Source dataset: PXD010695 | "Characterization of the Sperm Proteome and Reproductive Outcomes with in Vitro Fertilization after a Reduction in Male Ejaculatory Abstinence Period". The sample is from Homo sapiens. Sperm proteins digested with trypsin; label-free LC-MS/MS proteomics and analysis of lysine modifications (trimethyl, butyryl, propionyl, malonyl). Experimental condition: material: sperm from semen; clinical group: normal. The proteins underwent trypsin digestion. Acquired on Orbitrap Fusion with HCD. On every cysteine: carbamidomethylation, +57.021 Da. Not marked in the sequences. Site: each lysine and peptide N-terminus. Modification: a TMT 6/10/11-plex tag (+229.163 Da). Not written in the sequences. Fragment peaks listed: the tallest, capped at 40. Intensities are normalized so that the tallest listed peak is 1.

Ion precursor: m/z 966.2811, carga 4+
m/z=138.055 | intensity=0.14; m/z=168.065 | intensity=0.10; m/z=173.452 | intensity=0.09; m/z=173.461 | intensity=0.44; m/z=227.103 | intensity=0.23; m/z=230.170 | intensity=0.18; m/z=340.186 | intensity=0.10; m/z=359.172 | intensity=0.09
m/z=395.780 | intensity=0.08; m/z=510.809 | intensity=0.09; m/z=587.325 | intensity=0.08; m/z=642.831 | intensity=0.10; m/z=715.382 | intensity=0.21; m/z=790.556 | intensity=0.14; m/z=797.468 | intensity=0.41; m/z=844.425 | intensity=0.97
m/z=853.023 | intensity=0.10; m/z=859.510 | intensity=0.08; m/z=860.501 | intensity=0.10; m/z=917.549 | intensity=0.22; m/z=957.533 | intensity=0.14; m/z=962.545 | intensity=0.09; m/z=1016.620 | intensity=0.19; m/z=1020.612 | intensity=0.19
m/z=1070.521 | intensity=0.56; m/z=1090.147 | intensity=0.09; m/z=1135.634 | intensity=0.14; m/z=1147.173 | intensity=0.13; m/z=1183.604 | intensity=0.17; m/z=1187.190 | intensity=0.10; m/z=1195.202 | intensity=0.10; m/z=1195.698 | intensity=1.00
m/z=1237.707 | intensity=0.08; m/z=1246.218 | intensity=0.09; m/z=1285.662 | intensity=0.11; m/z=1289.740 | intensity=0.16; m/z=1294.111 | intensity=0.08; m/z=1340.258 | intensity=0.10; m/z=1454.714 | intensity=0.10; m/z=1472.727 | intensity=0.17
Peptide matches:
1. VEEQEPELTSTPNFVVEVIKN(+0.98)DDGKK	99%
Modifications: deamidation on N21 | Mass error: -3.0 ppm | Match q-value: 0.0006 | Observed mass: 3861.095 Da | Stretches of unproven order: V1-E3, P6-E7, V18-K20, G24-K26
Fragment ions:
- 1195.70: y15++
- 844.43: b5
- 1070.52: b7
- 797.47: y15+++
- 227.10: internal EP
- 917.55: y10++
- 715.38: b4
- 1020.61: y5
- 1016.62: y12++
- 230.17: whole tag
- 1183.60: b8
- 1472.73: b11
- 1289.74: y17++
- 790.56: y3
- 1135.63: y6
- 1147.17: y14++
- 1340.26: y18++
- 1187.19: y15-NH3++
- 853.02: y9++
- 1454.71: b11-H2O
- 340.19: internal PEL
- 1246.22: y16++
- 510.81: y5++
- 1090.15: y13++
- 359.17: internal PNF
- 1237.71: y16-NH3++
- 395.78: y3++
- 587.33: b3